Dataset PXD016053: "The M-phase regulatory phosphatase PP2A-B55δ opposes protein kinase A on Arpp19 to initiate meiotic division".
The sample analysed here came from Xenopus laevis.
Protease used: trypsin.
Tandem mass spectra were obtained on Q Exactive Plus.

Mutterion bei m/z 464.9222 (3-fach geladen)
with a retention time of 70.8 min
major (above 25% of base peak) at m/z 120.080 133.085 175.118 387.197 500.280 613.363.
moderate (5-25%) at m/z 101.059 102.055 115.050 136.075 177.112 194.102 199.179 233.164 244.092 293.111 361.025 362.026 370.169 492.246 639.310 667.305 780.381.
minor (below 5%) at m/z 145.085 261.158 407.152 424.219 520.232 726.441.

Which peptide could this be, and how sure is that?
GGEYLFILLPDR
Confidence: high

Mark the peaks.
imm E at 102.055, b2 at 115.050, imm F at 120.080, imm Y at 136.075, y1 at 175.118, y3(2+) at 194.102, internal-LF-CO at 233.164, b3 at 244.092, internal-LF at 261.158, internal-EY at 293.111, y3-NH3 at 370.169, y3 at 387.197, b4 at 407.152, internal-YLF at 424.219, a5 at 492.246, y4 at 500.280, b5 at 520.232, y5 at 613.363, a6 at 639.310, b6 at 667.305, y6 at 726.441

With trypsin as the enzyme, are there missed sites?
No.